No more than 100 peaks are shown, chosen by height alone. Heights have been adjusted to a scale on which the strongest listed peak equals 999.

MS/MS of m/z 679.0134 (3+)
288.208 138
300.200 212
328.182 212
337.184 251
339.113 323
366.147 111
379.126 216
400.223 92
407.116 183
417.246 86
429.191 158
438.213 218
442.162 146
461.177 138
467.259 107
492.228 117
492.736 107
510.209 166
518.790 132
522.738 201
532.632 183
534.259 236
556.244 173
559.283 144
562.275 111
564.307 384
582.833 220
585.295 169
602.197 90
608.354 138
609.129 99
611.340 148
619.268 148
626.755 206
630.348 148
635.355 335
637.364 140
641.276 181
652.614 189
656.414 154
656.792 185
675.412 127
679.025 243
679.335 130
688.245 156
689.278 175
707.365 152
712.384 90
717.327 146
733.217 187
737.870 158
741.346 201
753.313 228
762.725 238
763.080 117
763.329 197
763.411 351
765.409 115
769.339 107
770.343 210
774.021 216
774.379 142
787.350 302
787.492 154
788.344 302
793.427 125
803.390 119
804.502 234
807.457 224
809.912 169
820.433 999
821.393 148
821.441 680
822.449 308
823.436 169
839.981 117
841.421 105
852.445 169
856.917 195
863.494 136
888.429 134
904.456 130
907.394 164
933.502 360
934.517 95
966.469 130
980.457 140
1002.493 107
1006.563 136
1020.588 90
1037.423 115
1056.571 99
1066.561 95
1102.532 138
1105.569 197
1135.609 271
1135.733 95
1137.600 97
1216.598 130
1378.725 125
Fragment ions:
  288.208 y2 +LR
  417.246 y3 +E
  564.307 y4 +F
  635.355 y5 +A
  763.411 y6 +Q
  820.433 y7 +G
  933.502 y8 +I
  467.259 y8(2+)
  1135.609 y10 +TT
  787.350 b7
  1102.532 b10 +ITT
  400.223 y3-NH3
  803.390 y7-NH3
  823.436 y15-NH3(2+)
  442.162 b4-H2O
  769.339 b7-H2O
  821.441 y7+i
  822.449 y7+2i
Proposed peptides:
  ENESLDVITTIGQAFELR	0.99
Calculated mass: 2034.0269 Da
Mass error: -4.2 ppm
Share of listed intensity explained: 28%
Bonds covered: 9 of 17
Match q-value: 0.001
Order taken from the database: E1-V7, L17-R18

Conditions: Derived from Adineta vaga. Conditions of this sample: material: whole animal soluble protein extract. Proteolysis was carried out with trypsin. Acquired on timsTOF Pro.